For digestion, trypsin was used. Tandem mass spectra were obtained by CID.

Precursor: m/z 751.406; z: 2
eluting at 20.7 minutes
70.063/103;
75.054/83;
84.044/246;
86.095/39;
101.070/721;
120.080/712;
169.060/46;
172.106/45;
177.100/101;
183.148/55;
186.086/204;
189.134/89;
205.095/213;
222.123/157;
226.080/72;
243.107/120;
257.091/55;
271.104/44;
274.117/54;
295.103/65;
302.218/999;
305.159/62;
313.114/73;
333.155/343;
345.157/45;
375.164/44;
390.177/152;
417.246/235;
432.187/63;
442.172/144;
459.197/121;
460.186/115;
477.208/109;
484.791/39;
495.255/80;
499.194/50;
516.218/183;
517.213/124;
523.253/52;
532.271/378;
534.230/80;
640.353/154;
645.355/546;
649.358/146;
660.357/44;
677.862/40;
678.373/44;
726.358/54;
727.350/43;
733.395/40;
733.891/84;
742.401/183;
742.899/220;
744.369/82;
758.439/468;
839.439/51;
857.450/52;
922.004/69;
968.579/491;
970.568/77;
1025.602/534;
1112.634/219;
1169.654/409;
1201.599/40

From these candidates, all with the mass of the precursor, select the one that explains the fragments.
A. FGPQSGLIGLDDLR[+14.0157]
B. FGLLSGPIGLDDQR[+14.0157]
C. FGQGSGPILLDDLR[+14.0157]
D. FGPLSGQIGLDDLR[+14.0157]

C

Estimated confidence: probable, 90%
Peak labels:
189.134,y1
302.218,y2
417.246,y3
532.271,y4
645.355,y5
758.439,y6
968.579,y8
484.791,y8(2+)
1025.602,y9
1112.634,y10
1169.654,y11
649.358,y12(2+)
677.862,y13(2+)
205.095,b2
333.155,b3
390.177,b4
477.208,b5
534.230,b6
744.369,b8
857.450,b9
172.106,y1-NH3
640.353,y12-H2O(2+)
459.197,b5-H2O
460.186,b5-NH3
516.218,b6-H2O
726.358,b8-H2O
839.439,b9-H2O
177.100,a2
305.159,a3
742.401,parent-H2O(2+)
186.086,int. GQ
243.107,int. GQG
70.063,P immonium
84.044,Q-NH3 immonium
86.095,L/I immonium
101.070,Q immonium
120.080,F immonium
742.899,parent-H2O(2+) M+1